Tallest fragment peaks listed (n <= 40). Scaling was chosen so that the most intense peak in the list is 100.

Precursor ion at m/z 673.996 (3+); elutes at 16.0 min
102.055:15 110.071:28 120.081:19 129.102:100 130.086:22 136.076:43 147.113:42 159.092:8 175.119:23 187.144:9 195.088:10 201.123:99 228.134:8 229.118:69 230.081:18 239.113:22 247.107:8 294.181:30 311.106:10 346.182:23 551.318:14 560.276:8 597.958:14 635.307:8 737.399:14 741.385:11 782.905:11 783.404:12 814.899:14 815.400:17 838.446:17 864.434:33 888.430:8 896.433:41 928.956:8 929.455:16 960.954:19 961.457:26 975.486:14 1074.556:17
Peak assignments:
m/z 147.113: y1
m/z 294.181: y2
m/z 551.318: y5
m/z 737.399: y6
m/z 838.446: y7
m/z 741.385: y12(2+)
m/z 814.899: y13(2+)
m/z 896.433: y14(2+)
m/z 597.958: y14(3+)
m/z 960.954: y15(2+)
m/z 229.118: b2
m/z 129.102: y1-H2O
m/z 130.086: y1-NH3
m/z 782.905: y13-CH4SO(2+)
m/z 864.434: y14-CH4SO(2+)
m/z 928.956: y15-CH4SO(2+)
m/z 201.123: a2
m/z 311.106: int. YM[+15.9949]
m/z 102.055: imm(E)
m/z 120.081: imm(F)
m/z 136.076: imm(Y)
m/z 159.092: imm(W)
m/z 783.404: y13-CH4SO(2+) isotope
m/z 815.400: y13(2+) isotope
m/z 929.455: y15-CH4SO(2+) isotope
m/z 961.457: y15(2+) isotope
Best hit: VEYM[+15.9949]EEEKKTWGTVFK (almost certain)
Modified residues: oxidation on M4 | Elemental formula: C92H138N20O29S | Monoisotopic mass: 2018.9659 Da | Bond coverage: 9 of 15 | Source protein: Phenylalanine-4-hydroxylase (PAH, P00439) | Taxon: Homo sapiens | Neutral mass: 2018.966 Da | Order not fixed by the main ion series: E5-K9, G12-V14

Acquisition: Organism: Homo sapiens. Targeted quantitative mass spectrometry of ERK phospho-forms (unphosphorylated, mono- and doubly phosphorylated peptides) on a Q Exactive. The proteins were cleaved with trypsin. These are HCD spectra.